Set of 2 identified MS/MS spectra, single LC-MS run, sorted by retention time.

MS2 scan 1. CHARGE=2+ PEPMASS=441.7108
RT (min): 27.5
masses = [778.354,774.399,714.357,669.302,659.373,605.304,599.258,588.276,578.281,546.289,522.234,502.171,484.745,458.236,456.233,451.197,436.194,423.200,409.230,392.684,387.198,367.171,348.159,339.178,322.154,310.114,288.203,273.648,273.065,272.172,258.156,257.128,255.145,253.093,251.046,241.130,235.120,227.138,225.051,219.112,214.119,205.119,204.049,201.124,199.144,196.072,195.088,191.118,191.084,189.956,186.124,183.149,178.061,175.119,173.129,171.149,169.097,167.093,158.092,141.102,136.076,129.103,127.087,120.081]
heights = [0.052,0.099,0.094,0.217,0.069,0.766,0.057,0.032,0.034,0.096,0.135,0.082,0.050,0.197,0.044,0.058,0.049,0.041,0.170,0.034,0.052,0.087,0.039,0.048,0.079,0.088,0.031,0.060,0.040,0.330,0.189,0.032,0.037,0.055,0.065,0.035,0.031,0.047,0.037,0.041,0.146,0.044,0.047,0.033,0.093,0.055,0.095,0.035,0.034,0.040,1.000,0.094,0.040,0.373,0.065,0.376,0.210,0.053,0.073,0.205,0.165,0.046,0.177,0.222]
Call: NVFAEM(ox)R 85%; or none of these 15%
Error: +0.6 ppm; Matched intensity: 47%; Species: Salpingoeca rosetta
Fragment annotation: 175.12: y_1+, 322.15: y_2+, 451.20: y_3+, 522.23: y_4+, 669.30: y_5+, 214.12: b_2+, 158.09: y_1-NH3+, 258.16: y_2-CH4SO+, 387.20: y_3-CH4SO+, 458.24: y_4-CH4SO+, 605.30: y_5-CH4SO+, 186.12: a_2+, 120.08: imm F

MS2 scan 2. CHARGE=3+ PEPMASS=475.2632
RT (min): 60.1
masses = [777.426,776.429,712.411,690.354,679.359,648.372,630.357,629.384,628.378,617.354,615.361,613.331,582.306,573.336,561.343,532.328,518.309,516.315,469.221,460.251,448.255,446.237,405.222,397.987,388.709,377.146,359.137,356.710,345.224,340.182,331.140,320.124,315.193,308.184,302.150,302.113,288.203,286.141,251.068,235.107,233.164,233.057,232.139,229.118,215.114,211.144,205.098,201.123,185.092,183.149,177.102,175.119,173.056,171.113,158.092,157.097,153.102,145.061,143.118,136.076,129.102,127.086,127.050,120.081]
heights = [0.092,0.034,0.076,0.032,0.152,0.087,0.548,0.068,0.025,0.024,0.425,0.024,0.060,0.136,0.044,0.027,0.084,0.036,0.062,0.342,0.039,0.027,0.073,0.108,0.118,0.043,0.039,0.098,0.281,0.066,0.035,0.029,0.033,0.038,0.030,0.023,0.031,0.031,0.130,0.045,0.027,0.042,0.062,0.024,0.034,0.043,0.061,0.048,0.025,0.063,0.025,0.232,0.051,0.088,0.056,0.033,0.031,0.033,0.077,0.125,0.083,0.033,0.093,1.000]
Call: KFTALSPPLFM(ox)R 95%
Error: -1.1 ppm; Matched intensity: 57%; Species: Salpingoeca rosetta
Fragment annotation: 175.12: y_1+, 469.22: y_3+, 582.31: y_4+, 679.36: y_5+, 340.18: y_5++, 388.71: y_6++, 448.26: b_4+, 561.34: b_5+, 648.37: b_6+, 158.09: y_1-NH3+, 405.22: y_3-CH4SO+, 518.31: y_4-CH4SO+, 615.36: y_5-CH4SO+, 308.18: y_5-CH4SO++, 712.41: y_6-CH4SO+, 356.71: y_6-CH4SO++, 630.36: b_6-H2O+, 157.10: int SP-CO, 183.15: int PL-CO, 185.09: int SP, 201.12: int LS, 211.14: int PL, 120.08: imm F

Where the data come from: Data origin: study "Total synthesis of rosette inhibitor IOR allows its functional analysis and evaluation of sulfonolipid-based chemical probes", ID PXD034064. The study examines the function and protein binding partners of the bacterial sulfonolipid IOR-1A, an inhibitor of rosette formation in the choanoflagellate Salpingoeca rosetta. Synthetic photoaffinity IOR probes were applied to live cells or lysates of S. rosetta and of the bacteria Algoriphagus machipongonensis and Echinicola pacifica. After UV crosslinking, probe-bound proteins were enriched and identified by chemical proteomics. Protein digestion was performed with trypsin.